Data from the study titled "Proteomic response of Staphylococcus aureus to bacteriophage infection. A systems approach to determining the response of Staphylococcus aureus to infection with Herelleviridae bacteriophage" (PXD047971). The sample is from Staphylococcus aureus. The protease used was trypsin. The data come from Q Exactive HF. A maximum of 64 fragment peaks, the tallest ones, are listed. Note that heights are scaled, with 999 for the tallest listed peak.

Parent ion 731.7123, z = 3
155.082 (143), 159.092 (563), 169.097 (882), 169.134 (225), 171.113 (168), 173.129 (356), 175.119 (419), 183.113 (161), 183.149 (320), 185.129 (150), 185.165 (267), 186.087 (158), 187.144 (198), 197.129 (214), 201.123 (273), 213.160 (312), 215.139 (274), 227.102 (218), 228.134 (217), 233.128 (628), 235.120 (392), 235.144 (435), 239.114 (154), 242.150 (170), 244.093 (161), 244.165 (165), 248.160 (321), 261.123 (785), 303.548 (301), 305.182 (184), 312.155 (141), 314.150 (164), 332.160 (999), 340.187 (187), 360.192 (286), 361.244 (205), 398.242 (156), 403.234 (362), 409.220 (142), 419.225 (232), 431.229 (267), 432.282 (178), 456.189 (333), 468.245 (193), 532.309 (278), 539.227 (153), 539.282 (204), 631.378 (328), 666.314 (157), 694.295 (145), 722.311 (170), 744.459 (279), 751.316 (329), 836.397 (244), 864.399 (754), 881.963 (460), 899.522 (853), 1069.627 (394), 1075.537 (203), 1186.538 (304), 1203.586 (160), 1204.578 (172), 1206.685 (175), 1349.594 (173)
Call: APYVPGWDTHGLPIEQALTK [0.90]
Modified residues: none
Calculated monoisotopic mass: 2192.1266 Da
Precursor error: -5.3 ppm
Bond coverage: 9 of 19
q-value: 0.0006
Specificity: one end was not made by the enzyme
Stretches of unproven order: A1-P2, P5-T9, G11-L12, P13-Q16, T19-K20
Marked peaks: [(248.160, "y2"), (361.244, "y3"), (432.282, "y4"), (899.522, "y8"), (1069.627, "y10"), (1206.685, "y11"), (881.963, "y16++"), (169.097, "b2"), (332.160, "b3"), (431.229, "b4"), (314.150, "b3-H2O"), (403.234, "a4"), (340.187, "internal PIE"), (360.192, "internal PYV"), (409.220, "internal THGL"), (456.189, "internal PGWD"), (468.245, "internal PIEQ"), (539.282, "internal PIEQA"), (694.295, "internal PGWDTH"), (159.092, "immonium W")]